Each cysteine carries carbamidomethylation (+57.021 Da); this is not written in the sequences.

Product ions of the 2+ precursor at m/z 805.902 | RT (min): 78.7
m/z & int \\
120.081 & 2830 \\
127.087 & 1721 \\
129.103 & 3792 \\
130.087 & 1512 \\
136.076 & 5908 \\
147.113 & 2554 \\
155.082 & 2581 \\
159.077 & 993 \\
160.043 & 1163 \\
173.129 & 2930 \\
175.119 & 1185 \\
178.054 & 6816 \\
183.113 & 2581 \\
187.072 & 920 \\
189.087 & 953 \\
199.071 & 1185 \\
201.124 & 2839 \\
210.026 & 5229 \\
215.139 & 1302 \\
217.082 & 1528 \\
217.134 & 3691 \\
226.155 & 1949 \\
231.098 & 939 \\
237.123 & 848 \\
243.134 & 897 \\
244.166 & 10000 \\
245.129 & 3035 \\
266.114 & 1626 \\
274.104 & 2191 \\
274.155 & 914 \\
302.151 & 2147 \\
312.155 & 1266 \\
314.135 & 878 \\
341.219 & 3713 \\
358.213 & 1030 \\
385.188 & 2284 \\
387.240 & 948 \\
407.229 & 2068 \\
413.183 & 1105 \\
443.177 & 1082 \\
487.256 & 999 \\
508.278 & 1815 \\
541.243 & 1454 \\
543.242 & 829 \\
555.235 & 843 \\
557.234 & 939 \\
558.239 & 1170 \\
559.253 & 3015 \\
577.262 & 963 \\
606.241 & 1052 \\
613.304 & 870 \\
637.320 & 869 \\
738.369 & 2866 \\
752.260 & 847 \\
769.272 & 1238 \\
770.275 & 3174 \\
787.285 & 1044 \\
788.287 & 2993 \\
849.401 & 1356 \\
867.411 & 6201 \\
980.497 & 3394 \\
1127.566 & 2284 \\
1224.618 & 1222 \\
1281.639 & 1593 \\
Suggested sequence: LSEGPFIETETYPK (confidence 99%)
Chemical formula: C74H111N15O25 | Matched intensity: 65% | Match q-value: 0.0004
Annotation: 244.166 y2, 867.411 y7, 136.076 immonium Y, 129.103 y1-H2O, 217.134 int PF-CO, 980.497 y8, 245.129 int PF, 173.129 a2, 738.369 y6, 201.124 b2, 120.081 immonium F, 155.082 int GP, 183.113 b2-H2O, 147.113 y1, 1127.566 y9, 274.104 int SEG, 302.151 int GPF, 407.229 y3, 226.155 y2-H2O, 508.278 y4, 127.087 int GP-CO, 1281.639 y11, 217.082 int SE, 130.087 y1-NH3, 849.401 y7-H2O, 215.139 int IE-CO, 312.155 b3-H2O, 1224.618 y10, 199.071 int SE-H2O, 358.213 int PFI, 487.256 int PFIE, 159.077 int EG-CO, 189.087 int SE-CO, 231.098 int ET, 187.072 int EG, 243.134 int IE, 613.304 b6-H2O, 637.320 y5

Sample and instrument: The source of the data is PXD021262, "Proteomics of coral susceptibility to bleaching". Conditions of this sample: organism: Montipora capitata; material: coral tissue and skeletal matrix. The sample was digested using trypsin. MS/MS on Q Exactive, fragmentation by HCD.